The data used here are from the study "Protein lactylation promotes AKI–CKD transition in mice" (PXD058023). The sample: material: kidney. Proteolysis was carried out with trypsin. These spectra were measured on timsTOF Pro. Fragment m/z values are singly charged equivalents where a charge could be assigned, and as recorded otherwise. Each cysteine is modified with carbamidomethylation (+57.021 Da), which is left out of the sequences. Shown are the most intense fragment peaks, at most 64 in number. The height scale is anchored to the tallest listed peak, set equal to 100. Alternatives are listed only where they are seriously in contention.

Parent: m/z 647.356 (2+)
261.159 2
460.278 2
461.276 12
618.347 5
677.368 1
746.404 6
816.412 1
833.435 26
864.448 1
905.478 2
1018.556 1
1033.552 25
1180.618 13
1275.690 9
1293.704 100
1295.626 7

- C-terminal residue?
  That is lysine (K).

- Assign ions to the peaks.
  1293.704: prec | 833.435: y(8) | 1033.552: y(9) | 1180.618: y(10) | 461.276: b(3) | 746.404: y(7) | 618.347: y(6) | 261.159: b(2) | 460.278: y(4) | 905.478: b(8) | 1018.556: b(9)

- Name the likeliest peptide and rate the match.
  IFK[+72.0211]SQGTALEK
Probability: 0.90